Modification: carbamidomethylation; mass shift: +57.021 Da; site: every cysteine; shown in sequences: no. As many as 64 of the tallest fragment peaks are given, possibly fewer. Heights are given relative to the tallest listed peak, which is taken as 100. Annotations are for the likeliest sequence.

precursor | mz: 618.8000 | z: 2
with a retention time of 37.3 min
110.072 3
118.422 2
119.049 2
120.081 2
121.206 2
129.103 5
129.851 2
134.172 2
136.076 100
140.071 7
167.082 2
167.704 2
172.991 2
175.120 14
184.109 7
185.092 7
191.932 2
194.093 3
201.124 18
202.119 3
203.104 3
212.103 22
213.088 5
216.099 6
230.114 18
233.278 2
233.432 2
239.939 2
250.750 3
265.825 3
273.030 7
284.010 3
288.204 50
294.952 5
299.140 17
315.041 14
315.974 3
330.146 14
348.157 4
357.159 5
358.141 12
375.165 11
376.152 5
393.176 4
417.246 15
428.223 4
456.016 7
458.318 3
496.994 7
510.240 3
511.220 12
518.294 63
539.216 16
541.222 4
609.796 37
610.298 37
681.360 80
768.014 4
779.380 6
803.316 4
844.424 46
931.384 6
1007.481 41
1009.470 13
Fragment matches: 175.120: y1, 288.204: y2, 417.246: y3, 518.294: y4, 681.360: y5, 844.424: y6, 1007.481: y7, 230.114: b2, 393.176: b3, 212.103: b2-H2O, 213.088: b2-NH3, 375.165: b3-H2O, 376.152: b3-NH3, 539.216: b4-NH3, 931.384: b7-H2O, 202.119: a2, 609.796: parent-H2O++, 136.076: immonium Y, 610.298: parent-H2O++ isotope
Top hit: QTYYYTEIR
Reliability: high, 99%
Modifications: none
Monoisotopic mass: 1235.5823 Da
Bonds covered: 7 of 8
Species: Homo sapiens
Order taken from the database: Q1-T2

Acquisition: Sample organism: Homo sapiens. Fragmentation mode: HCD.